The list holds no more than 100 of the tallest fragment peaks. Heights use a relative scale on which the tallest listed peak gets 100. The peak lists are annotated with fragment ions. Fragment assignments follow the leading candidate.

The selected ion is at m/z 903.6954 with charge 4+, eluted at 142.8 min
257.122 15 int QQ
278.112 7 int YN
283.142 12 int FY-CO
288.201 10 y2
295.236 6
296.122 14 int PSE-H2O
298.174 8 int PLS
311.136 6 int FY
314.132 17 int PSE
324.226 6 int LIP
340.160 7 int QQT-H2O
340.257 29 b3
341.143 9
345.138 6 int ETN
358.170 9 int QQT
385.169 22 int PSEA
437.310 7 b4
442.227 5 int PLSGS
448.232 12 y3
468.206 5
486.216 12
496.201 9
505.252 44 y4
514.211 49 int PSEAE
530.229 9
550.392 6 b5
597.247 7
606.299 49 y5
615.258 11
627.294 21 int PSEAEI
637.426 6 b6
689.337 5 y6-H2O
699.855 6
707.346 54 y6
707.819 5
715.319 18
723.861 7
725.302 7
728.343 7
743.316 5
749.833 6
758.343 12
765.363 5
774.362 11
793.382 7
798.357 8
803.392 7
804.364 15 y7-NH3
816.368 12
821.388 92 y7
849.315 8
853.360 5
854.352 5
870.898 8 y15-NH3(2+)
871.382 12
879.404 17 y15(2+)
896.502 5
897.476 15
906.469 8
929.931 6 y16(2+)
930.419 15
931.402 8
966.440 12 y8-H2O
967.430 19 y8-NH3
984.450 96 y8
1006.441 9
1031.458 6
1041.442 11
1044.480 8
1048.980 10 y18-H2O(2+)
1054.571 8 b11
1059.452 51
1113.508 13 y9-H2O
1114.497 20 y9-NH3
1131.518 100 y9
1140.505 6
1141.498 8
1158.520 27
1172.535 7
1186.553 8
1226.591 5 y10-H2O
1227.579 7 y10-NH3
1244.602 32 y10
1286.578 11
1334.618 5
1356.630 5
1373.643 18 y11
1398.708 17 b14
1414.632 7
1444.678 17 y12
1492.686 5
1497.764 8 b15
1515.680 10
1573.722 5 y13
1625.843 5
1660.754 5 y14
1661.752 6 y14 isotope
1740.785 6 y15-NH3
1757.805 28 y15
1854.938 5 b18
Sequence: ILIPLSGSSGETNEVQQTPSEAEIFYNTTGC(cam)LR
Est. probability: 99%
Other candidates: none
Modifications: carbamidomethylation on C31
Molecular formula: C155H247N41O56S
Theoretical neutral mass: 3610.7461 Da
Share of listed intensity explained: 68%
Bonds covered: 22 of 32
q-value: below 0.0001
Protein match: Plakophilin 3a (PKP3, A0A671U3G5)
Species: Sparus aurata
Measured neutral mass: 3610.752 Da
Residues the ladder does not order: G7-E11, T12-E14, L32-R33

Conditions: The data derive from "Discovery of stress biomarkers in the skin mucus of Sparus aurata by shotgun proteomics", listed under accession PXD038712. The sample was prepared from Sparus aurata. Digestion: trypsin. The mass spectrometer used for acquisition was Q Exactive.